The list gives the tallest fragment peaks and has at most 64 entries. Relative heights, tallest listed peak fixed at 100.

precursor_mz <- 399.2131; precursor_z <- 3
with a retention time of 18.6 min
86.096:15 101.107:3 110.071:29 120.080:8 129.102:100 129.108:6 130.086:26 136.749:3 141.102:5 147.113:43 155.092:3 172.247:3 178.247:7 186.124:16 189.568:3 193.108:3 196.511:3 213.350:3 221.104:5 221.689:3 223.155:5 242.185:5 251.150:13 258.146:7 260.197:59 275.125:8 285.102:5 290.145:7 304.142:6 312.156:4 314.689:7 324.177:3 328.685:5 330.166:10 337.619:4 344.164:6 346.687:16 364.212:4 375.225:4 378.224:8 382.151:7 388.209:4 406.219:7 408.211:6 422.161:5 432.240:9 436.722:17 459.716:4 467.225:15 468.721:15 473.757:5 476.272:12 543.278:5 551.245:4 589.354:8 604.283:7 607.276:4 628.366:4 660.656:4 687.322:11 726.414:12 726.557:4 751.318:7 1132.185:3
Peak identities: 147.11 (y1+); 260.20 (y2+); 375.23 (y3+); 476.27 (y4+); 589.35 (y5+); 726.41 (y6+); 432.24 (y7++); 186.12 (b2+); 607.28 (b5+); 304.14 (b5++); 468.72 (b8++); 129.10 (y1-H2O+); 130.09 (y1-NH3+); 242.19 (y2-H2O+); 406.22 (b4-CH4SO+); 543.28 (b5-CH4SO+); 459.72 (b8-H2O++); 312.16 (internal-LTD-H2O); 330.17 (internal-LTD); 388.21 (internal-HHL); 422.16 (internal-M[Oxidation]HH); 467.23 (internal-HLTD); 86.10 (immonium L/I); 101.11 (immonium K); 110.07 (immonium H)
Candidates:
#1 GKM[Oxidation]HHLTDLK (almost certain, 99%)
Modified residues: oxidation on M3
Molecular formula: C51H86N16O15S
Calculated monoisotopic mass: 1194.6179 Da
Error: -0.4 ppm
Cleavages seen: 8 of 9
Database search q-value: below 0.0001
Precursor neutral mass: 1194.617 Da
Order not shown by the fragments: G1-K2

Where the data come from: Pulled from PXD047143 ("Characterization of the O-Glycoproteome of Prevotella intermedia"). The material is from Prevotella intermedia ATCC 25611 = DSM 20706. Experimental condition: strain: ATCC 25611. The digesting enzyme was trypsin. Instrument = Orbitrap Fusion Lumos.